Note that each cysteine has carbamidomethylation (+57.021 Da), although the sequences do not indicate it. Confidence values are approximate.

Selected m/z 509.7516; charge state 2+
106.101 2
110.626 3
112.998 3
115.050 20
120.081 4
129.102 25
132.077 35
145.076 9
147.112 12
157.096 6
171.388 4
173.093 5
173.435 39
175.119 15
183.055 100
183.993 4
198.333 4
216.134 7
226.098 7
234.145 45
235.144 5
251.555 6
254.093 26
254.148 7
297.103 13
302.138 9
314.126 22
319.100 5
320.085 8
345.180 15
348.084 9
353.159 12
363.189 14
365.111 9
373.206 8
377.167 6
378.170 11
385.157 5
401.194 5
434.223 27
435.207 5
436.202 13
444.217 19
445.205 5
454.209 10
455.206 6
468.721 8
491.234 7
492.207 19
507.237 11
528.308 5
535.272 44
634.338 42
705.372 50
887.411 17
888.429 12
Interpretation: NWAVNAESK (95%)
PTMs: none
Elemental formula: C44H67N13O15
Source protein: Major outer membrane protein (EII28_10305, A0A3P1VLD9)
Taxon: Fusobacterium nucleatum
Residues the ladder does not order: N1-N5
Interpreted peaks: 234.145 [y(2)], 434.223 [y(4)], 129.102 [y(1)-H2O], 444.217 [y(8)-NH3++], 887.411 [y(8)-NH3], 345.180 [y(3)-H2O], 363.189 [y(3)], 147.112 [y(1)], 454.209 [b(4)-NH3], 216.134 [y(2)-H2O]

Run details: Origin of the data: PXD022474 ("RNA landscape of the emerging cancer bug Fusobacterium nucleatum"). Sample source (organism): Fusobacterium nucleatum subsp. nucleatum ATCC 23726. Recorded for this sample: strain: ATCC 23726. Protease for the digest: trypsin. Peptides were fragmented with HCD and the spectra were recorded on Orbitrap Fusion.